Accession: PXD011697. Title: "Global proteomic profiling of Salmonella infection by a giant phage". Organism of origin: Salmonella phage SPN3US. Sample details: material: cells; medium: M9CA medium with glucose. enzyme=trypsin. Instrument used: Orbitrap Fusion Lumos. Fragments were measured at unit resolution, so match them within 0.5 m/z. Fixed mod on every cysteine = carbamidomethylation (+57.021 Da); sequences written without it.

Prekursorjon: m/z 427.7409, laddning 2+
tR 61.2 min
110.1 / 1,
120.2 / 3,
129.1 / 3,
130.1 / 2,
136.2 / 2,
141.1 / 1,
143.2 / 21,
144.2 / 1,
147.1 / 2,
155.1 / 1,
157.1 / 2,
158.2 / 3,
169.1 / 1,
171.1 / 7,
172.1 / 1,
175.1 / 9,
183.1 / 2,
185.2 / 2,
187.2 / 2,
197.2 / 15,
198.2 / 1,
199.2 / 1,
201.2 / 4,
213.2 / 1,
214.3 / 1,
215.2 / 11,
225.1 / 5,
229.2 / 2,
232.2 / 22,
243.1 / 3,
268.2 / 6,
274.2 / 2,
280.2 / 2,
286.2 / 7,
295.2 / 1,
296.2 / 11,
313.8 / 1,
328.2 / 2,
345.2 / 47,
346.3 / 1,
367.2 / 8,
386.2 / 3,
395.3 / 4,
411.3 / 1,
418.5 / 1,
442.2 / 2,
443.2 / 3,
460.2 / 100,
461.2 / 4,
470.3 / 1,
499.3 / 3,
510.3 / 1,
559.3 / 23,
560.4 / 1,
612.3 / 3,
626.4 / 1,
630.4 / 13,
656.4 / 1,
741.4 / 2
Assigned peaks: y1+ at 175.1, y2+ at 232.2, y3+ at 345.2, y4+ at 460.2, y5+ at 559.3, y6+ at 630.4, b2+ at 225.1, b3+ at 296.2, b4+ at 395.3, y1-NH3+ at 158.2, y2-NH3+ at 215.2, y3-NH3+ at 328.2, y4-NH3+ at 443.2, y6-H2O+ at 612.3, a2+ at 197.2, a3+ at 268.2, a4+ at 367.2, y4+ 13C at 461.2, y5+ 13C at 560.4
Matches:
* [-17.0265]-QLAVDIGR, almost certain, 99%
PTMs: cyclisation to pyroglutamate on the N-terminus; Molecular formula: C37H63N11O12; Theoretical neutral mass: 853.4658 Da; Precursor mass error: +1.7 ppm; Share of listed intensity explained: 75%; Bonds covered: 6 of 7; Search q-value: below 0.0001; Observed mass: 853.467 Da; Stretches of unproven order: Q1-L2